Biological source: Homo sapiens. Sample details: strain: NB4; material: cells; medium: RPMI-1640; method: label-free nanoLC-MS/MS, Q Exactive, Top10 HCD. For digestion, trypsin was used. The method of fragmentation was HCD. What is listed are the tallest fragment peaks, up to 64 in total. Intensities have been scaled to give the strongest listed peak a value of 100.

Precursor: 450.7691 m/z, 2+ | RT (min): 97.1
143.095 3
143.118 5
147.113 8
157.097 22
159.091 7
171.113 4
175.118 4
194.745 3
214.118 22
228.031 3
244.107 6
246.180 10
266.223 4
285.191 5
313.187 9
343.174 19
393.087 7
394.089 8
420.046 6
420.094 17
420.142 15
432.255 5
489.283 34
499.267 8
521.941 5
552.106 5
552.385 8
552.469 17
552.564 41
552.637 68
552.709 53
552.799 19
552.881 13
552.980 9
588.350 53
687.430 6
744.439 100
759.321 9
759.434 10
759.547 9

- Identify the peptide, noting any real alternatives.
  - [Carbamyl]-IGVVGWVK - secure, 99%

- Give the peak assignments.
  744.44 [y7], 588.35 [y5], 489.28 [y4], 214.12 [b2], 157.10 [b1], 343.17 [int(VGW)], 246.18 [y2], 313.19 [b3], 147.11 [y1], 159.09 [Imm-W], 244.11 [int(GW)], 285.19 [a3], 432.26 [y3]

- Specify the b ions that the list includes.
  b1, b2 and b3.

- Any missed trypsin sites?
  There are none.

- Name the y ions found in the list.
  y1, y2, y3, y4, y5 and y7.

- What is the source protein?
  Acylphosphatase-2 (ACYP2, P14621), residues 34 to 41.